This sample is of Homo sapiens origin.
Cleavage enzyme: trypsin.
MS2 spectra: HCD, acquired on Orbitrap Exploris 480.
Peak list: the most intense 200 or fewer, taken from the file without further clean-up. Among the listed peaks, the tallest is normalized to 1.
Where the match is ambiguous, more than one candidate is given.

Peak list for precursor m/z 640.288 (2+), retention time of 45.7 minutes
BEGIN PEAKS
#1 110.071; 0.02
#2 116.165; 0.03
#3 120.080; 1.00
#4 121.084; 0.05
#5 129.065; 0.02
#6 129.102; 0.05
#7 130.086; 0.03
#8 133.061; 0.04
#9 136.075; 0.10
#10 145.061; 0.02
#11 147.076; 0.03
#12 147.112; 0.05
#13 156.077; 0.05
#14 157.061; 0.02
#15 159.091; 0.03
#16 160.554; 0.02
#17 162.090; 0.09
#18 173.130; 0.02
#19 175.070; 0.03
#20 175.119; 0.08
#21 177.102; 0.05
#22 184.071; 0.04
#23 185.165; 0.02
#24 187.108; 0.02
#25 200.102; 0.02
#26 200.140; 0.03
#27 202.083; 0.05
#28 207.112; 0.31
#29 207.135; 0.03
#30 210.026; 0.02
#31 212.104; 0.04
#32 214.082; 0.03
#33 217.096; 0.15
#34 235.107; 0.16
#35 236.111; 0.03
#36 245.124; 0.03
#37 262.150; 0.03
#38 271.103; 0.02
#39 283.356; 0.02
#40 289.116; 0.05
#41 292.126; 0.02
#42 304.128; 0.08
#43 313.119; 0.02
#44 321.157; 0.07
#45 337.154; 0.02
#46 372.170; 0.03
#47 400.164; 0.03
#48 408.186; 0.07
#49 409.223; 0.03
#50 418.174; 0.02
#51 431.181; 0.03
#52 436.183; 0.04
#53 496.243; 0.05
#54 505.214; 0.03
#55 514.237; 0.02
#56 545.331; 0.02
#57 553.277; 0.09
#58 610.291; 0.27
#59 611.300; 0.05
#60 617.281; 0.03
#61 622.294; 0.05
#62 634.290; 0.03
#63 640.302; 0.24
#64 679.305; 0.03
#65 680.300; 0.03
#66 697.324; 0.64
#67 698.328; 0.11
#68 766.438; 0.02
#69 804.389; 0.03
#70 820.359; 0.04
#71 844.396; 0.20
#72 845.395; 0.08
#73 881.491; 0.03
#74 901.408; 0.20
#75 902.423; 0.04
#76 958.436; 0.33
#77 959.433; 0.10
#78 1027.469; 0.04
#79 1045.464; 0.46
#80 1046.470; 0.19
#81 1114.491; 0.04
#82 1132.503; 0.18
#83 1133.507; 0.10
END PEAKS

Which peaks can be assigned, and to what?
175.119: y1 +R, 262.150: y2 +S, 409.223: y3 +F, 496.243: y4 +S, 553.277: y5 +G, 610.291: y6 +G, 697.324: y7 +S, 844.396: y8 +F, 901.408: y9 +G, 958.436: y10 +G, 1045.464: y11 +S, 1132.503: y12 +S, 235.107: b2 +FS, 436.183: b5 +SGG, 245.124: y2-NH3, 679.305: y7-H2O, 680.300: y7-NH3, 1027.469: y11-H2O, 514.237: y11-H2O++, 1114.491: y12-H2O, 217.096: b2-H2O, 304.128: b3-H2O, 418.174: b5-H2O, 207.112: a2, 408.186: a5, 145.061: SG internal, 147.076: SS-CO internal, 157.061: SS-H2O internal, 175.070: SS internal, 184.071: SGG-H2O internal, 202.083: SGG internal, 289.116: SSGG internal, 292.126: GFS internal, 120.080: imm F, 121.084: imm F isotope, 236.111: b2 isotope, 698.328: y7 isotope, 845.395: y8 isotope, 959.433: y10 isotope, 1046.470: y11 isotope, 1133.507: y12 isotope

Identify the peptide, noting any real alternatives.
{"FSSGGFSGGSFSR": "firm, 99%"}